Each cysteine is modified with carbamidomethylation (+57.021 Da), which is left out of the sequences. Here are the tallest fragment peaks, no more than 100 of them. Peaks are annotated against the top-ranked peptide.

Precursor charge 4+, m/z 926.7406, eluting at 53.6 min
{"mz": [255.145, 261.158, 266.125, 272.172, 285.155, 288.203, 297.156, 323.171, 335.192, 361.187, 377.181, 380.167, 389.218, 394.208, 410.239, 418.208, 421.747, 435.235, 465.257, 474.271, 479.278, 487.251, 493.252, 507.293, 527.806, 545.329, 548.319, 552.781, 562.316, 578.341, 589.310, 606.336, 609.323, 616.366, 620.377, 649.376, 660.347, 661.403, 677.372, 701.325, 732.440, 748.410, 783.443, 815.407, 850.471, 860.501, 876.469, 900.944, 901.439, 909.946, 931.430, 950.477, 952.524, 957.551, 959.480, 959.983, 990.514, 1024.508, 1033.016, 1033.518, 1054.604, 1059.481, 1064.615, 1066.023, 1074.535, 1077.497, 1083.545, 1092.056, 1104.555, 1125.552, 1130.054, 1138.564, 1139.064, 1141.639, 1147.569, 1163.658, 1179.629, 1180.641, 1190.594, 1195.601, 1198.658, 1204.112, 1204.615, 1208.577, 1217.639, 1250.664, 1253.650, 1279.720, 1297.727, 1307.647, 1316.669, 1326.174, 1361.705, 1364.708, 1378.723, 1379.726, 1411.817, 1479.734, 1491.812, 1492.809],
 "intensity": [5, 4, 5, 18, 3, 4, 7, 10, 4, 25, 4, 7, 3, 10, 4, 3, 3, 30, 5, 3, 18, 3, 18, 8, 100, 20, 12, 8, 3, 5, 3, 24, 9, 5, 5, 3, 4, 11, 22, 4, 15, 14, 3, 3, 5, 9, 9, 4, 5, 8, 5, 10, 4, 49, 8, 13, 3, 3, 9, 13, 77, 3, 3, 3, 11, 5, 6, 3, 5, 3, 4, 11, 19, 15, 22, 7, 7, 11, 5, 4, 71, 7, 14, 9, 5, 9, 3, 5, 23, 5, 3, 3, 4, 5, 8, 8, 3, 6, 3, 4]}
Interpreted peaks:
255.145 y2-NH3
261.158 internal LF
266.125 b3
272.172 y2
285.155 internal GNL
297.156 internal PQA
323.171 internal PPQ
377.181 internal FTQ
380.167 b4
394.208 internal PPQA
410.239 internal PQAL
418.208 y3-NH3
435.235 y3
465.257 a5
479.278 y8^2
487.251 b10-NH3^2
493.252 b5
507.293 internal PPQAL
527.806 y9^2
548.319 y4
552.781 b11^2
562.316 y10-H2O^2
578.341 a6
589.310 b6-NH3
606.336 b6
609.323 b12^2
620.377 internal PPQALI
649.376 a7
660.347 b7-NH3
661.403 y5
677.372 b7
732.440 y6
748.410 b8
860.501 y7
876.469 b9
900.944 b17-H2O^2
901.439 b17-NH3^2
909.946 b17^2
950.477 b18-H2O^2
957.551 y8
959.480 b18^2
959.983 b18^2 13C
990.514 b10
1024.508 b19-NH3^2
1033.016 b19^2
1033.518 b19^2 13C
1054.604 y9
1074.535 b20-H2O^2
1083.545 b20^2
1104.555 b11
1138.564 b21-H2O^2
1139.064 b21-NH3^2
1141.639 y10
1147.569 b21^2
1180.641 y11-H2O
1195.601 b22-NH3^2
1198.658 y11
1204.112 b22^2
1204.615 b22^2 13C
1217.639 b12
1253.650 b23^2
1279.720 y12-H2O
1297.727 y12
1316.669 b25-H2O^2
1364.708 b13
1479.734 b14
What it could be: {"AHGNLLAAQNNLFDTHTVFTQIVGSPPQALIYPR": "confident"}
Chemical formula: C168H259N47O48
Calculated monoisotopic mass: 3702.9271 Da
Explained intensity: 82%
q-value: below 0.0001
From protein: Outer membrane efflux protein (VSAL_II0019, B6EQ11)
Taxon: Aliivibrio salmonicida
Observed mass: 3702.933 Da

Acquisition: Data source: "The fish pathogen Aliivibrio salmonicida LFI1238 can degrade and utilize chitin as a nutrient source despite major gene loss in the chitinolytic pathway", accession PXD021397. Source organism: Aliivibrio salmonicida LFI1238. Experimental condition: strain: LFI1238; medium: minimal medium with 1% beta-chitin as sole carbon source; time: mid-exponential phase. Peptides were generated by digestion with trypsin. Instrument = Q Exactive; fragmentation = HCD.